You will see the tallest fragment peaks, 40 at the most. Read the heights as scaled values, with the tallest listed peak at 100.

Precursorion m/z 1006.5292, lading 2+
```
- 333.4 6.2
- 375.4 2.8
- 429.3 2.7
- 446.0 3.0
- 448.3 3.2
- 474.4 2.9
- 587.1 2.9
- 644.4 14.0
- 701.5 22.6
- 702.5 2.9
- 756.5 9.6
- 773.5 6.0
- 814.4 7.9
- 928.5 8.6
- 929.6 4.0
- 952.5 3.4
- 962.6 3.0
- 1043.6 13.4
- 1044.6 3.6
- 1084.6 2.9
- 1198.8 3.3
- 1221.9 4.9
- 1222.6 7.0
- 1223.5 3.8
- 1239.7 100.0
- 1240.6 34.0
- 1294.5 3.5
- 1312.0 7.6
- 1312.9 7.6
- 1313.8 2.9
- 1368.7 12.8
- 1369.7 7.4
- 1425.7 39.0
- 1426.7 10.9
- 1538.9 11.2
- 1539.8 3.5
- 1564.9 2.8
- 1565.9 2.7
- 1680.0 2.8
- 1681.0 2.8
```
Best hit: no confident match
Precursor neutral mass: 2011.044 Da

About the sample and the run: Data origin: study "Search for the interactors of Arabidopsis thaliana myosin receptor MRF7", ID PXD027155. Species sampled: Arabidopsis thaliana. For digestion, trypsin was used. Which instrument and fragmentation? LTQ Orbitrap Velos and CID. Expect fragment mass errors of up to 0.5 m/z.